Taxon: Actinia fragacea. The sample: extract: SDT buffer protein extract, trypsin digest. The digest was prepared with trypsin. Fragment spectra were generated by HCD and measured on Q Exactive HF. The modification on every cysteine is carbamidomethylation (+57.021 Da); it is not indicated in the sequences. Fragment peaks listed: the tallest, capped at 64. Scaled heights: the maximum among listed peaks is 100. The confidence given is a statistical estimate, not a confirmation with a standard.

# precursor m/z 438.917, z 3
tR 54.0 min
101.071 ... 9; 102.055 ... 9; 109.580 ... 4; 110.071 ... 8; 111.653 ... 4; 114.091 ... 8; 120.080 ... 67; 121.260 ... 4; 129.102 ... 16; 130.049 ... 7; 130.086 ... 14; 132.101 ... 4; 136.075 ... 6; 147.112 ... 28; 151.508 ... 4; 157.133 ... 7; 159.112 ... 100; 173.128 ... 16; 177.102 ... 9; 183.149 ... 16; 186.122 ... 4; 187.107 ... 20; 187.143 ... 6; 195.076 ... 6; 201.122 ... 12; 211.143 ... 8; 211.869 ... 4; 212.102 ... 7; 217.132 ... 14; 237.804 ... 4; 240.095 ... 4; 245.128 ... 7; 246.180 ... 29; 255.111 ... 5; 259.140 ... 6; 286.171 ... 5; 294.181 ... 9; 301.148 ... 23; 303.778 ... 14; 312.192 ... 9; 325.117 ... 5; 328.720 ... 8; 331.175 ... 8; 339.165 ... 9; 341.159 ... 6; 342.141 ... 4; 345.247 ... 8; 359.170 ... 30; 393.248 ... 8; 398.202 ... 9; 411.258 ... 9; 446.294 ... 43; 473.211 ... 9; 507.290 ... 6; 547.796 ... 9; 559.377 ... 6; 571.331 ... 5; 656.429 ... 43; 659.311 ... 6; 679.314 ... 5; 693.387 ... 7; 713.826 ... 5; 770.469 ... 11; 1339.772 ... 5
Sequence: SVNPFNPITVVK [99%]
Mods: none; Monoisotopic mass: 1313.7343 Da; Cleavages seen: 10 of 11; Protein match: Gelsolin-like protein 1 (LOC116300251, A0A6P8IEX9)
Matched peaks: 120.080 = immonium F, 129.102 = y1-H2O, 130.086 = y1-NH3, 147.112 = y1, 159.112 = a2, 173.128 = y3 2+, 183.149 = int PI-CO, 187.107 = b2, 201.122 = int TV, 211.143 = int PI, 212.102 = int NP, 217.132 = int PF-CO, 245.128 = int PF, 246.180 = y2, 294.181 = int PIT-H2O, 301.148 = b3, 312.192 = int PIT, 328.720 = y6 2+, 345.247 = y3, 359.170 = int NPF, 398.202 = b4, 411.258 = int PITV, 446.294 = y4, 473.211 = int NPFN, 559.377 = y5, 656.429 = y6, 659.311 = b6, 770.469 = y7